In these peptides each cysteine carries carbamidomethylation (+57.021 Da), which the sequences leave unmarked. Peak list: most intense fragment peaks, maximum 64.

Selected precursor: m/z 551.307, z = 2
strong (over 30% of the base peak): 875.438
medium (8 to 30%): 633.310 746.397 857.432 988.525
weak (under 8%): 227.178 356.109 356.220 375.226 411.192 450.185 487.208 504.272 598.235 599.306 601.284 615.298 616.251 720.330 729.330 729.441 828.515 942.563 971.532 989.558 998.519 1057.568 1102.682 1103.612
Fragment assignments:
y3 +DLK	375.226
y4 +E	504.272
y5 +E	633.310
y6 +L	746.397
y7 +E	875.438
y8 +I	988.525
b2 +LI	227.178
b3 +E	356.220
y5-H2O	615.298
y7-H2O	857.432
internal-LEED	487.208
Proposed peptide: LIELEEDLK
Probability correct: 99%
Elemental formula: C49H84N10O18 | Monoisotopic mass: 1100.5965 Da | Share of listed intensity explained: 86% | Bonds covered: 6 of 8 | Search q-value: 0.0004 | Precursor neutral mass: 1100.599 Da | Residues the ladder does not order: D7-K9

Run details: Sampled organism(s): Phytophthora nicotianae. Digested with trypsin. The spectra were recorded on timsTOF Pro.